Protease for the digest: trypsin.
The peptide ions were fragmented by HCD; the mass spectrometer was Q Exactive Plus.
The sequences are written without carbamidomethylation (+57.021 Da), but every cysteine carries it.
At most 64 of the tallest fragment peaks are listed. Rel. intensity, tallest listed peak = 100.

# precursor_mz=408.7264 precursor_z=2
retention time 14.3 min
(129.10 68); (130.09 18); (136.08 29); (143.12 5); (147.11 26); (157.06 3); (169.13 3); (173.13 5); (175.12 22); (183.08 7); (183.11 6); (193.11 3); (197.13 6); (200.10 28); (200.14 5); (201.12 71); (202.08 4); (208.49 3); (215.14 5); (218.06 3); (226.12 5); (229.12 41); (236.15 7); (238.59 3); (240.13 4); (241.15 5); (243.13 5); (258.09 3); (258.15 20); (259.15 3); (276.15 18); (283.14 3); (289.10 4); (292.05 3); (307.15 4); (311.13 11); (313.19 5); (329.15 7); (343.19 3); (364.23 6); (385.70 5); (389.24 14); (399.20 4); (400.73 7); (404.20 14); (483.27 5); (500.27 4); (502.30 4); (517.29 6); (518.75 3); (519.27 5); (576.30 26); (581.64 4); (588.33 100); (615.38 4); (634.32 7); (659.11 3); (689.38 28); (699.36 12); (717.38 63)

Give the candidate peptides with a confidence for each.
VEAQIEK (firm)

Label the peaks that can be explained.
147.11: y1
276.15: y2
389.24: y3
517.29: y4
588.33: y5
717.38: y6
229.12: b2
129.10: y1-H2O
130.09: y1-NH3
258.15: y2-H2O
500.27: y4-NH3
699.36: y6-H2O
201.12: a2
200.10: internal AQ
215.14: internal IE-CO
243.13: internal IE
311.13: internal EAQ-H2O
313.19: internal AQI
329.15: internal EAQ